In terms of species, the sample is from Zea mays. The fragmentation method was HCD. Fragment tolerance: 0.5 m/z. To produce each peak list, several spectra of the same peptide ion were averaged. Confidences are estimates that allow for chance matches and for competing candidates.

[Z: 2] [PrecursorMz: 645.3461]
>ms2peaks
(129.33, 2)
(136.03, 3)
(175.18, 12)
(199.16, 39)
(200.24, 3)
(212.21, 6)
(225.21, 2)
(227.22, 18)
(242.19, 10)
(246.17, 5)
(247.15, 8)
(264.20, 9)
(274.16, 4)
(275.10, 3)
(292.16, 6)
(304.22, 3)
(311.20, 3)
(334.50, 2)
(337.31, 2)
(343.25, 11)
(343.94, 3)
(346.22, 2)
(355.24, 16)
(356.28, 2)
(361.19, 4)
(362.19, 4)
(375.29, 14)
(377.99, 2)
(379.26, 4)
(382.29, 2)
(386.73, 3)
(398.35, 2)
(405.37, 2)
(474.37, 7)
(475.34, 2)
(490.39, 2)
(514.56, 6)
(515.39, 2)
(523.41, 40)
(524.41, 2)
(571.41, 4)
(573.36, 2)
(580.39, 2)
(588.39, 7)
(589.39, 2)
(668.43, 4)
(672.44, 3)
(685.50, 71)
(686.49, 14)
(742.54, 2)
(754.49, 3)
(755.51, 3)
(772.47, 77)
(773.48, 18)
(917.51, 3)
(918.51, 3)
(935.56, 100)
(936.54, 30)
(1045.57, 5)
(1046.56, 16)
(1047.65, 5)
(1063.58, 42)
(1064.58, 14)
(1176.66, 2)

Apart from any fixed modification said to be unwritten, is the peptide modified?
No reportable modification.

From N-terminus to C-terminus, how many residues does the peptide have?
Number of residues: 11.

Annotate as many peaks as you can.
175.18 [y1]; 304.22 [y2]; 375.29 [y3]; 474.37 [y4]; 685.50 [y6]; 343.25 [y6++]; 772.47 [y7]; 386.73 [y7++]; 935.56 [y8]; 1063.58 [y9]; 227.22 [b2]; 355.24 [b3]; 571.41 [y5-NH3]; 668.43 [y6-NH3]; 754.49 [y7-H2O]; 917.51 [y8-H2O]; 1045.57 [y9-H2O]; 1046.56 [y9-NH3]; 523.41 [y9-H2O++]; 337.31 [b3-H2O]; 199.16 [a2]; 136.03 [Y immonium]; 356.28 [b3 isotope]; 475.34 [y4 isotope]; 686.49 [y6 isotope]; 773.48 [y7 isotope]; 936.54 [y8 isotope]; 1047.65 [y9-NH3 isotope]; 1064.58 [y9 isotope]

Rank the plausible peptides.
LLQYSPNVAER 0.99

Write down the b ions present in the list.
b2 and b3.